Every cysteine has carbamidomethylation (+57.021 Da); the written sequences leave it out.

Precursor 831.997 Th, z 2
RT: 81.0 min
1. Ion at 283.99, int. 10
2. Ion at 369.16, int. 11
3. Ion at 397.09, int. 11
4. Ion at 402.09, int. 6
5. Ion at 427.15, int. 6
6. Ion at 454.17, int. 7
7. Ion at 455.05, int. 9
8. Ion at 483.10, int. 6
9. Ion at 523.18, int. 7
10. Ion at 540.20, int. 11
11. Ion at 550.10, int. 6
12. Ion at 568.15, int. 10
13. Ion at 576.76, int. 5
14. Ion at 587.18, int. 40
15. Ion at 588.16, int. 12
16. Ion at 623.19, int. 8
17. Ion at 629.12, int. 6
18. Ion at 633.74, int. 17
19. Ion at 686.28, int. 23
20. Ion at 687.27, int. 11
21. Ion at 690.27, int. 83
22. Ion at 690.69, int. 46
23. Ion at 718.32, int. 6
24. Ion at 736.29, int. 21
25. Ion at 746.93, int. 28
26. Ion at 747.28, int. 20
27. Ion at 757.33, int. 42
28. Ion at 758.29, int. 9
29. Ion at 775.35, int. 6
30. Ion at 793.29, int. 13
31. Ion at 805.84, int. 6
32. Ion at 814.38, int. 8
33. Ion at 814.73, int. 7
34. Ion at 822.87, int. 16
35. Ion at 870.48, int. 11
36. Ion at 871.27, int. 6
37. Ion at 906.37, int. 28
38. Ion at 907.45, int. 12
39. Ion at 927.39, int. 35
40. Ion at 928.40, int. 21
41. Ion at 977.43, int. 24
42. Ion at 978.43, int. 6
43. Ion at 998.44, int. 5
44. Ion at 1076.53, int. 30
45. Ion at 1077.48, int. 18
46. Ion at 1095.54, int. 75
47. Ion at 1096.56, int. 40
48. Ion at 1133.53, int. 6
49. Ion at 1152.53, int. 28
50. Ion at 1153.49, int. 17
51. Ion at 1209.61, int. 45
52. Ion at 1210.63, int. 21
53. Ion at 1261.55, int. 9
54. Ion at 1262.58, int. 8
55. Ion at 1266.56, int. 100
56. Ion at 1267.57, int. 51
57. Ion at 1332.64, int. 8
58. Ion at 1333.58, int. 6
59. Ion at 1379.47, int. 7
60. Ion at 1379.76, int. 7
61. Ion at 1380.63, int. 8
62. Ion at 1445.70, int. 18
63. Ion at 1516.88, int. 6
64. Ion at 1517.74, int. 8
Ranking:
1. VAIIGGGPAGLAVGQALAK (99%)
Elemental formula: C75H131N21O21
Theoretical neutral mass: 1661.9828 Da
Bonds covered: 17 of 18
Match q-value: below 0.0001
Measured neutral mass: 1661.979 Da
Labelled peaks:
402.09 y4
587.18 y6
686.28 y7
757.33 y8
870.48 y9
927.39 y10
998.44 y11
1095.54 y12
1152.53 y13
576.76 y13++
1209.61 y14
1266.56 y15
633.74 y15++
1379.76 y16
690.27 y16++
746.93 y17++
283.99 b3
397.09 b4
454.17 b5
568.15 b7
736.29 b9
793.29 b10
906.37 b11
977.43 b12
1076.53 b13
1133.53 b14
1261.55 b15
1332.64 b16
1445.70 b17
1516.88 b18
550.10 b7-H2O
718.32 b9-H2O
775.35 b10-H2O
369.16 a4
483.10 a6
540.20 a7
822.87 prec-H2O++
588.16 y6 isotope
687.27 y7 isotope
758.29 y8 isotope
907.45 b11 isotope
928.40 y10 isotope
978.43 b12 isotope
1077.48 b13 isotope
1096.56 y12 isotope
1153.49 y13 isotope
1210.63 y14 isotope
1262.58 b15 isotope
1267.57 y15 isotope
1333.58 b16 isotope

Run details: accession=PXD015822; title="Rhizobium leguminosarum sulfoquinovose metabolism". Organism of origin: Rhizobium cf. leguminosarum. Recorded for this sample: material: whole cell lysate; treatment: sulfoquinovose. Digestion: trypsin. Acquired on LTQ Orbitrap Elite with CID. The fragment scans are low resolution (about ±0.5 m/z).